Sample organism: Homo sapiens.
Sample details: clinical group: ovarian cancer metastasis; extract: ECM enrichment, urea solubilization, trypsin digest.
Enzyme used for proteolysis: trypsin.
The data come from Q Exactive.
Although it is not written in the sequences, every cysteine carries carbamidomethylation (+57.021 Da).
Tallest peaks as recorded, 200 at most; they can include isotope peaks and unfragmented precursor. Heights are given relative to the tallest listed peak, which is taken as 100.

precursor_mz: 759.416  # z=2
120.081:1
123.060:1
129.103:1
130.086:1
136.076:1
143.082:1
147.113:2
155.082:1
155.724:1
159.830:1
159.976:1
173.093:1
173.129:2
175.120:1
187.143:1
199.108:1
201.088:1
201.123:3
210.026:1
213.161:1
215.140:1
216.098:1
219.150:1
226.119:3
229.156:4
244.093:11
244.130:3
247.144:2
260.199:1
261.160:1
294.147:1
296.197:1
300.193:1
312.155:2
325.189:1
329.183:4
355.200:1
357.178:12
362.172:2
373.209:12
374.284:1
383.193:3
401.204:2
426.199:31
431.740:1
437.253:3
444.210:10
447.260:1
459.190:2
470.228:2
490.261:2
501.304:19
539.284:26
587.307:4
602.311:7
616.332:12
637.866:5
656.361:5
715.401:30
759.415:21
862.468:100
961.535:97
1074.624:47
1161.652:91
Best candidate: (+43.01)-AELSLVFVDKPEK [0.90]
PTMs: carbamylation on the N-terminus
Calculated monoisotopic mass: 1516.8137 Da
Measured neutral mass: 1516.817 Da
Residues whose order the peaks leave open: A1-E2, P11-E12
Labelled peaks: 862.468 [y7]; 961.535 [y8]; 1161.652 [y10]; 1074.624 [y9]; 426.199 [b4-H2O]; 715.401 [y6]; 539.284 [b5-H2O]; 759.415 [prec++]; 501.304 [y4]; 357.178 [b3]; 373.209 [y3]; 616.332 [y5]; 244.093 [b2]; 444.210 [b4]; 637.866 [y11++]; 656.361 [b6]; 329.183 [a3]; 201.123 [LS internal]; 244.130 [DK internal]; 147.113 [y1]; 247.144 [VF internal]; 470.228 [DKPE internal]; 362.172 [FVD internal]; 173.129 [LS-CO internal]; 447.260 [SLVF internal]; 129.103 [y1-H2O]; 431.740 [y7++]; 355.200 [y3-H2O]; 300.193 [SLV internal]; 120.081 [F immonium]; 216.098 [a2]; 213.161 [LV internal]; 219.150 [VF-CO internal]; 130.086 [y1-NH3]